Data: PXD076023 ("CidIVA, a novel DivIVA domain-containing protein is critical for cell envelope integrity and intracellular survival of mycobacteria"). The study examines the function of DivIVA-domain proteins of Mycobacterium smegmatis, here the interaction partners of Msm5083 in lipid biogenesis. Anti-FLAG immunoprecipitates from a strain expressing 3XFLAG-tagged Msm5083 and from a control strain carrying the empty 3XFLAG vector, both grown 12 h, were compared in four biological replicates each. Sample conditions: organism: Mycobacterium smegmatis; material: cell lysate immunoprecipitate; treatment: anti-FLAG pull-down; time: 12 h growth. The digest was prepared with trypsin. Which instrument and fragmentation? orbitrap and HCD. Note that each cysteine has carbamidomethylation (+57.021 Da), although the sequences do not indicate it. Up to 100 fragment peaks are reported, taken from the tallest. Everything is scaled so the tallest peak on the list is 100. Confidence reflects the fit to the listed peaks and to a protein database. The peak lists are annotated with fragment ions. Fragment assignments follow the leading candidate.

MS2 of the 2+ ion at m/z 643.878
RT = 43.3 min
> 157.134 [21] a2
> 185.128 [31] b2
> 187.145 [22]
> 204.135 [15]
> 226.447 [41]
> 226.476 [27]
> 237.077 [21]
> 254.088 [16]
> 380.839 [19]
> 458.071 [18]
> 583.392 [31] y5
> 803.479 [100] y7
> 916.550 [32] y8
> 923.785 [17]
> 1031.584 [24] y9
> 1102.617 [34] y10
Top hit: IAADIGYPVLVR (90%)
PTMs: none
Calculated mass: 1285.7394 Da
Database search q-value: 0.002
Observed mass: 1285.741 Da
Order not fixed by the main ion series: I1-A2, G6-Y7, P8-R12